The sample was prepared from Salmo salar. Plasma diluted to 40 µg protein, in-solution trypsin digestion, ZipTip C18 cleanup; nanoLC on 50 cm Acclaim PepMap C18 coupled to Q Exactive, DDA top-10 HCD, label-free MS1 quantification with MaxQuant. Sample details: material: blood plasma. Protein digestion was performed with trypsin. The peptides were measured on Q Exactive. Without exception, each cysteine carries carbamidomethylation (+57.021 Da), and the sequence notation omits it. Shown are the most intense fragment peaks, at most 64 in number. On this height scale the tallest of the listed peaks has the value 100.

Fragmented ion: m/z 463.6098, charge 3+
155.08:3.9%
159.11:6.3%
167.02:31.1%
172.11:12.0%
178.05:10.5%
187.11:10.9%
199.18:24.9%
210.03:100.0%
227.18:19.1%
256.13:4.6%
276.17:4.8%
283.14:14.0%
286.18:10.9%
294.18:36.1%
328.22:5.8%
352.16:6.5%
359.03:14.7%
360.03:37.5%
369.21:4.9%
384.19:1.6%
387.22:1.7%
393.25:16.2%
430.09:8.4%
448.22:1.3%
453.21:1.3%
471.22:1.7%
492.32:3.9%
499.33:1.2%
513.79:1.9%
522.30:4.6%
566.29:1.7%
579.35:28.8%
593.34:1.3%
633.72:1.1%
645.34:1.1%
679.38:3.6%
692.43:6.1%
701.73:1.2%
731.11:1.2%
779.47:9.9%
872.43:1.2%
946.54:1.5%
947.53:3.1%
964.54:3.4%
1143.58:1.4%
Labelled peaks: {"y(2)+": 294.18, "y(3)+": 393.25, "y(4)+": 492.32, "y(5)+": 579.35, "y(6)+": 692.43, "y(7)+": 779.47, "y(9)+": 964.54, "b(2)+": 227.18, "b(3)+": 328.22, "y(2)-H2O+": 276.17, "y(9)-H2O+": 946.54, "y(10)-H2O++": 522.30, "b(7)-H2O+": 679.38, "a(2)+": 199.18, "internal TPG": 256.13, "internal PGQ": 283.14, "internal SVV": 286.18, "internal LTPG": 369.21, "internal TPGQ": 384.19, "internal SLSV": 387.22}
First choice: ILTPGQSLSVVFK
P(correct): 0.99
Modified residues: none; Calculated mass: 1387.8075 Da; Mass error: +0.0 ppm; Share of listed intensity explained: 44%; Bonds covered: 9 of 12; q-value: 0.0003; Protein match: Complement C4 (LOC106573398, A0ABM3EVL7); Taxon: Salmo salar; Observed mass: 1387.808 Da; Order not shown by the fragments: G5-Q6, F12-K13